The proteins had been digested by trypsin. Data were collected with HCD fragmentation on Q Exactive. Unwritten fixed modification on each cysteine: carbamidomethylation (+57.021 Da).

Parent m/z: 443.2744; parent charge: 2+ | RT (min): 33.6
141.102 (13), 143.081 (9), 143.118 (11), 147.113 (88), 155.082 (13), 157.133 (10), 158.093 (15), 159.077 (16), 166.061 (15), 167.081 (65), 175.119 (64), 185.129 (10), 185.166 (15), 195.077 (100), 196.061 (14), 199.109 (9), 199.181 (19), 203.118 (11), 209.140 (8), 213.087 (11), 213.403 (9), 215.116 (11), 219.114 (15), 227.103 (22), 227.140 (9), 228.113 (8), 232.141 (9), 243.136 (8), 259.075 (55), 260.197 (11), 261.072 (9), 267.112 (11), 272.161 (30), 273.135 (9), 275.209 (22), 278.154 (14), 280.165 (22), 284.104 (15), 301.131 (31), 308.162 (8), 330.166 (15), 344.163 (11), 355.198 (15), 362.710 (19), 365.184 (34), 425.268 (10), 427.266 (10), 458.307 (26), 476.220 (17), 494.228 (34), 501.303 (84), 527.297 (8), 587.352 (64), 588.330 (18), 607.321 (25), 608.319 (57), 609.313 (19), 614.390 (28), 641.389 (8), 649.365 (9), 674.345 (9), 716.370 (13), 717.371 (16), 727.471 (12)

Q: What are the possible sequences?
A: SAIIPEKK
Confidence: very strong
Alternatives: -

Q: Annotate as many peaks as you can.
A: y1+ +K at 147.113, y2+ +K at 275.209, y4+ +PE at 501.303, y5+ +I at 614.390, y6+ +I at 727.471, b2+ +SA at 159.077, b3+ +I at 272.161

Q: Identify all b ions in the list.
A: b2 and b3.

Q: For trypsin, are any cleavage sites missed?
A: Missed after K7; count 1.